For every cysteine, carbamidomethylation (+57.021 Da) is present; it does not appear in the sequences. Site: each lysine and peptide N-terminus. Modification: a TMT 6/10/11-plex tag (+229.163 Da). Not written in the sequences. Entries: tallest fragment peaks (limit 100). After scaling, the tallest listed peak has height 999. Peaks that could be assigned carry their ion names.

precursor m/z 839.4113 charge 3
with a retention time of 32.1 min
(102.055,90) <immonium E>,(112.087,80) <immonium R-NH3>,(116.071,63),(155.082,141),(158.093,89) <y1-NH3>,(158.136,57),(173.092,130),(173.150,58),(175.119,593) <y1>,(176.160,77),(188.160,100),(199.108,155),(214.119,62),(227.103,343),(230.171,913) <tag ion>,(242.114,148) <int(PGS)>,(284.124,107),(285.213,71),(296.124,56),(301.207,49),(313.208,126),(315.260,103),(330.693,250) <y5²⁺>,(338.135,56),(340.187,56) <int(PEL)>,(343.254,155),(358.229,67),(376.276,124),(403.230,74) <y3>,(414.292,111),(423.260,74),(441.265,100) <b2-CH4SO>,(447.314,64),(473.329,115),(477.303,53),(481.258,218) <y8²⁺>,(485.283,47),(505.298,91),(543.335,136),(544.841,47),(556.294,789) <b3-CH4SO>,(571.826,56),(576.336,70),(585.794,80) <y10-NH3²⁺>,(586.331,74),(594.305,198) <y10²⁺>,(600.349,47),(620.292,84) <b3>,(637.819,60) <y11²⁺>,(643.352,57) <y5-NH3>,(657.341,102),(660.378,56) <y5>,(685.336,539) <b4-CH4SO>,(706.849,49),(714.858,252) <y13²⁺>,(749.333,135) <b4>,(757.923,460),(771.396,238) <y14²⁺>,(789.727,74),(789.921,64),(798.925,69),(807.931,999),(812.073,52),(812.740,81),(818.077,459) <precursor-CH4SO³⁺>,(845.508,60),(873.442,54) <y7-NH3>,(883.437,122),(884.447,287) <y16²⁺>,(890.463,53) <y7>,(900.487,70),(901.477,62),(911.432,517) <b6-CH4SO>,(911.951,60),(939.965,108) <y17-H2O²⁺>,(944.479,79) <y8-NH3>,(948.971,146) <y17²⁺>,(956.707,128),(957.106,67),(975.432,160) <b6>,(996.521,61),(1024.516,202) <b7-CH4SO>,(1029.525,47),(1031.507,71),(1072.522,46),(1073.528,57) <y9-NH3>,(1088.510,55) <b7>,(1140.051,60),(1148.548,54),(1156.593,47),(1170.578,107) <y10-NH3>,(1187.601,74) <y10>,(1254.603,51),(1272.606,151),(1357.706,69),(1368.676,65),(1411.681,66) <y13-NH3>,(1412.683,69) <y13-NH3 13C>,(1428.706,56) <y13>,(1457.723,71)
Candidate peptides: {"M(ox)QDEPELPGSPEATETRVER": "99%"}
Modifications: oxidation on M1
Precursor mass error: +2.3 ppm
Cleavages seen: 11 of 19
Organism: Mus musculus
Stretches of unproven order: M1-D3, P5-E6, P8-G9, P11-E12, T14-E15, T16-R17, V18-E19

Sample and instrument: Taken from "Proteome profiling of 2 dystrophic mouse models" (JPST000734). This sample is of Mus musculus origin. The sample: strain: C57BL/6 background; material: tibialis anterior muscle; health: mixed: healthy and Duchenne muscular dystrophy models; multiplexed genotypes: wild type, mdx, mdx52 (3 mice each); fraction: IEF fraction 25. Digestion of the proteins employed trypsin. Instrument: Q Exactive, HCD.